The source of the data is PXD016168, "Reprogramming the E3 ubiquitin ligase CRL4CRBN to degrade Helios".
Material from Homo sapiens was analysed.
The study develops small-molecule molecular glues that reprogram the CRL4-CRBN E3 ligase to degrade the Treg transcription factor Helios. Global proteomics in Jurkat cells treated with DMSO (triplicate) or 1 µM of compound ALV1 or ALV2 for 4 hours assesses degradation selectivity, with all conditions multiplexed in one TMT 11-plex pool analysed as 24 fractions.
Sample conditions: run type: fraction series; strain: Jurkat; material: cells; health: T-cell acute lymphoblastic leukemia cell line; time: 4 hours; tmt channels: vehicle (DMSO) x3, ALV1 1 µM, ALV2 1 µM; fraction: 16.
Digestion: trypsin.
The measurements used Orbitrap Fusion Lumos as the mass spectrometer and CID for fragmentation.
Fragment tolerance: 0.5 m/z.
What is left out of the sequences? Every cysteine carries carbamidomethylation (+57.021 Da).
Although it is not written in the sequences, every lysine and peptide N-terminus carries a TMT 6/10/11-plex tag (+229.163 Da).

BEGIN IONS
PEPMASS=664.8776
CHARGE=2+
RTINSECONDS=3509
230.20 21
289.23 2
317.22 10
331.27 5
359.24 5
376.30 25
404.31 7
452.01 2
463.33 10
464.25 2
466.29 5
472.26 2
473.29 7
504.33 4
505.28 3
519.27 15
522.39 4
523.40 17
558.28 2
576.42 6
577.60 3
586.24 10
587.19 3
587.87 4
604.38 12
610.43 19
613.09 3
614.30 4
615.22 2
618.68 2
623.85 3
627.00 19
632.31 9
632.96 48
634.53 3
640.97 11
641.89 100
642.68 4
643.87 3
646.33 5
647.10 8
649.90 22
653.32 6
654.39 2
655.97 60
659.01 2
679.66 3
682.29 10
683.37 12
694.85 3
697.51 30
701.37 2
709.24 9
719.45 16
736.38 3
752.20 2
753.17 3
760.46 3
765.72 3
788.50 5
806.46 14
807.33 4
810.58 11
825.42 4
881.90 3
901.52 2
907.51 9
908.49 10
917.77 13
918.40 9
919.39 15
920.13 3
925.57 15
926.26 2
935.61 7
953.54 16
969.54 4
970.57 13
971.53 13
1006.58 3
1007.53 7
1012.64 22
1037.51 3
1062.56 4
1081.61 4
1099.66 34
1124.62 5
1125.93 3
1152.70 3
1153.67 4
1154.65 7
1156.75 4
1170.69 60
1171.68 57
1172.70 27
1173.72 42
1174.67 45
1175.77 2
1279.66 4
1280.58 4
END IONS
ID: SSSDFISK [probable, 90%]
Chemical formula: C53[13C]8H99N11[15N]2O19
Calculated mass: 1327.7389 Da
Backbone bonds with an ion: 4 of 7
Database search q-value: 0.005
From protein: Microtubule-associated tumor suppressor 1 (MTUS1, Q9ULD2)
Protein's organism: Homo sapiens
Precursor neutral mass: 1327.741 Da
Interpreted peaks:
- 655.97: prec-H2O^2
- 376.30: y1 or a2
- 1012.64: y7
- 953.54: b7
- 925.57: y6
- 463.33: y2 or a3
- 908.49: y6-NH3
- 317.22: b1
- 907.51: y6-H2O
- 935.61: b7-H2O
- 404.31: b2
- 473.29: b3-H2O
- 576.42: y3
- 359.24: y1-NH3
- 577.60: y3 13C
- 289.23: a1